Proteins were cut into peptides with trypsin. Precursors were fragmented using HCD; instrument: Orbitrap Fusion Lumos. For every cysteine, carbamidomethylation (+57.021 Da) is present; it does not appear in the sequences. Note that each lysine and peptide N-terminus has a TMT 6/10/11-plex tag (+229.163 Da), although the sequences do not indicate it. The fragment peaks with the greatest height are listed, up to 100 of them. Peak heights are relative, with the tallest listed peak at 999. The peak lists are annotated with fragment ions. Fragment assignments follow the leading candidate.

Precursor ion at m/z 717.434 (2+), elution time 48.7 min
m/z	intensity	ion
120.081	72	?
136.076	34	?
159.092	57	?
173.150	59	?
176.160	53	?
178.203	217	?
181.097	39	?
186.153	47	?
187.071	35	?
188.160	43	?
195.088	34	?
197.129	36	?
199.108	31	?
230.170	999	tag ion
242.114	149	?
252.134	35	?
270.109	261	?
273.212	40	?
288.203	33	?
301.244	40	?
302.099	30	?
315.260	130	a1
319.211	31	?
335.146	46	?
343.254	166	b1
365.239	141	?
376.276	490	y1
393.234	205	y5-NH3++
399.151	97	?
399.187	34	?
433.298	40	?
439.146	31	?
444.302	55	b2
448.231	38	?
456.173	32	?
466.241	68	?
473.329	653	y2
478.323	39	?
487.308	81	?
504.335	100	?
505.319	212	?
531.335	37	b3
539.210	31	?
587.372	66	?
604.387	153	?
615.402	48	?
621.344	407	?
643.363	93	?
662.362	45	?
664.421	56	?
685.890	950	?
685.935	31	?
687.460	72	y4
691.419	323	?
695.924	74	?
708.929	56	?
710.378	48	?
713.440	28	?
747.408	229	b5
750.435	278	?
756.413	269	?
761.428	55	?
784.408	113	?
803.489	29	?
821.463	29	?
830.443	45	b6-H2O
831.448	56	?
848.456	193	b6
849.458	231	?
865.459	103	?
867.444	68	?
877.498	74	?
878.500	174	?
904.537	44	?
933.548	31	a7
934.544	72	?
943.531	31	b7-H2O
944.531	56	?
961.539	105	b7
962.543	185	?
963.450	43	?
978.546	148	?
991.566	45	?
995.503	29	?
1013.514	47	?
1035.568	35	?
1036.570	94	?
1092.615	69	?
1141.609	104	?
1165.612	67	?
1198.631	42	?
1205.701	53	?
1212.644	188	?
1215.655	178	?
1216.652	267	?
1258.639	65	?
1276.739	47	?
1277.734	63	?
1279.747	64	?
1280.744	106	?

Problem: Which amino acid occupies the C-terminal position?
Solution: K (lysine).

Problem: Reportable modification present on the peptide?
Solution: None.

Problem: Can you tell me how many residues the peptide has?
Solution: It has 9 residues.

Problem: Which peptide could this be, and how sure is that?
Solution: LTSTDTIPK
ID confidence: 99%

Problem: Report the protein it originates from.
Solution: Protein 4.1 (Epb41, P48193), residues 490 to 498.

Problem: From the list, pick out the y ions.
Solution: y1, y2 and y4.

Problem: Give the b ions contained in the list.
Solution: b1, b2, b3, b5, b6 and b7.

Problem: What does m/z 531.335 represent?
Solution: That peak, m/z 531.335, is b3: the first 3 residues (LTS), charge 1+.